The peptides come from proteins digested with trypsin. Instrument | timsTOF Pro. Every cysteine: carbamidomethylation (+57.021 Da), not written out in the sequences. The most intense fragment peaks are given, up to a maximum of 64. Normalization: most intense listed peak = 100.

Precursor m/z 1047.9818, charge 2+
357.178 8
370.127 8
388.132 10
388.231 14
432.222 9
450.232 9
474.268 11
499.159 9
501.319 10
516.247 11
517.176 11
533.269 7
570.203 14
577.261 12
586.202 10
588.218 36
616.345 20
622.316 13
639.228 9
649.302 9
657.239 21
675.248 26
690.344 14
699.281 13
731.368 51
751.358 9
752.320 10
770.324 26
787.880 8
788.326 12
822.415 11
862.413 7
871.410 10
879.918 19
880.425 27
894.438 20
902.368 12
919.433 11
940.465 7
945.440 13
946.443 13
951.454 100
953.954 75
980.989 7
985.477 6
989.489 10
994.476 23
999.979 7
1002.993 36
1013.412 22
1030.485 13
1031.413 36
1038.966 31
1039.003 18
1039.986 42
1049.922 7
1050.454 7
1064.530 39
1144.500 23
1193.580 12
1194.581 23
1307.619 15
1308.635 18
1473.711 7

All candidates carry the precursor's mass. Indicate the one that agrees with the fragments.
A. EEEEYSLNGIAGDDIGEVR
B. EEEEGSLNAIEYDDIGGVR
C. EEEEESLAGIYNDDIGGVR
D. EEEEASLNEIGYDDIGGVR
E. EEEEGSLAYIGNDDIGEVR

Candidate D, EEEEASLNEIGYDDIGGVR. For the b and y ions, the match counts are 2 for A, 7 for B, 6 for C, 17 for D and 2 for E.

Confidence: very high, 99%
Identified fragments:
y_4+: 388.231
y_5+: 501.319
y_6+: 616.345
y_7+: 731.368
y_8+: 894.438
y_9+: 951.454
y_10+: 1064.530
y_11+: 1193.580
y_12+: 1307.619
b_3+: 388.132
b_4+: 517.176
b_5+: 588.218
b_6+: 675.248
b_7+: 788.326
b_8+: 902.368
b_9+: 1031.413
b_10+: 1144.500
b_3-H2O+: 370.127
b_4-H2O+: 499.159
b_5-H2O+: 570.203
b_6-H2O+: 657.239
b_7-H2O+: 770.324
b_9-H2O+: 1013.412
prec-H2O++: 1038.966
int. LNE: 357.178